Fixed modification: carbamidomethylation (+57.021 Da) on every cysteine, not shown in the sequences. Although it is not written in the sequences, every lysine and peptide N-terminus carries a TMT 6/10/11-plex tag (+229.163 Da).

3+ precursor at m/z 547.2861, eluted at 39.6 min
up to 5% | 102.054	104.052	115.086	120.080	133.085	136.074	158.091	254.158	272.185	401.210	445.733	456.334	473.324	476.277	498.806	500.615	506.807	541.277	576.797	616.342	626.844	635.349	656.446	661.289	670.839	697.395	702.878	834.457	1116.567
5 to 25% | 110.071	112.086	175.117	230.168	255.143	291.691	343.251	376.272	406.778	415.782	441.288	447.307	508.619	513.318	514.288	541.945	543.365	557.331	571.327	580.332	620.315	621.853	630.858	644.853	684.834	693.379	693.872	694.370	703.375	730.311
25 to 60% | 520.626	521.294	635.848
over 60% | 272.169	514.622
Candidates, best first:
  LLSLRS(ph)MEEPR (confidence 0.99)
PTMs: phosphorylation on S6; Formula: C64[13C]4H120N18[15N]O23PS; Error: -0.2 ppm; Cleavages seen: 9 of 10; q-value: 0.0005
Explained peaks: y2 = 272.169; prec-H3PO4 3+ = 514.622; b9-H3PO4 2+ = 635.848; y1 = 175.117; b5 2+ = 406.778; whole tag = 230.168; b6-H3PO4 2+ = 441.288; b9 2+ = 684.834; b8-H3PO4 2+ = 571.327; y2-NH3 = 255.143; b3 = 543.365; y6-H3PO4 = 730.311; immonium R-NH3 = 112.086; b1 = 343.251; b8 2+ = 620.315; b2 = 456.334; b7-H3PO4 2+ = 506.807; y5 = 661.289; y3 = 401.210; y1-NH3 = 158.091; prec-H2O 3+ = 541.277; y2-H2O = 254.158; immonium E = 102.054; b4 = 656.446; immonium M = 104.052

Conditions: The sample was prepared from Danio rerio. Sample conditions: material: liver; extract: IMAC phosphopeptide enrichment; tmt mix: wild type and elovl6 knockout livers. Enzymatic digestion was performed using trypsin. Acquisition details: instrument Q Exactive Plus, fragmentation HCD.